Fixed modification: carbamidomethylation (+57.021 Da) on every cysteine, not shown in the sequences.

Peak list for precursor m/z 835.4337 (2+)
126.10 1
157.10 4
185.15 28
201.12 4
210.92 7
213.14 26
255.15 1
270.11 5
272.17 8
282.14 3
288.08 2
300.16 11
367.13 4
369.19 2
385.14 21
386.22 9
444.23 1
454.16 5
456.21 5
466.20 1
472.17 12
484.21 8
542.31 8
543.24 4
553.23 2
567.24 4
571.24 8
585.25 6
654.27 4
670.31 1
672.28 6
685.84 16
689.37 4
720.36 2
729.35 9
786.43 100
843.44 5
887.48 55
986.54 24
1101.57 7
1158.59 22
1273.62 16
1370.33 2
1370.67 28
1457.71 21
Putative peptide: VISPDGDVTPFGVNPR (99%)
Modified residues: none
Molecular formula: C74H116N20O24
Monoisotopic mass: 1668.8471 Da
Intensity explained: 73%
Backbone bonds with an ion: 12 of 15
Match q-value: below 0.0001
Protein match: ABC transporter, permease protein (BruAb1_0837, Q57DT0)
Species: Brucella abortus
Precursor neutral mass: 1668.853 Da
Explained peaks: 786.43 y7, 887.48 y8, 1370.67 y13, 986.54 y9, 1158.59 y11, 1457.71 y14, 385.14 int(PDGD), 1273.62 y12, 685.84 y13^2+, 729.35 y14^2+, 386.22 y3, 272.17 y2, 484.21 int(PDGDV), 542.31 y5, 1101.57 y10, 585.25 int(PDGDVT), 270.11 int(PDG), 201.12 int(IS), 689.37 y6, 157.10 int(GV), 288.08 int(DGD), 720.36 y14-H2O^2+, 369.19 y3-NH3, 255.15 y2-NH3

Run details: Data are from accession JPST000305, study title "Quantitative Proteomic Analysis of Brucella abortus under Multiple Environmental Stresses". Organism: Brucella abortus. Sample conditions: strain: 104-M; material: cells. Cleaved with trypsin. The peptides were measured on Q Exactive.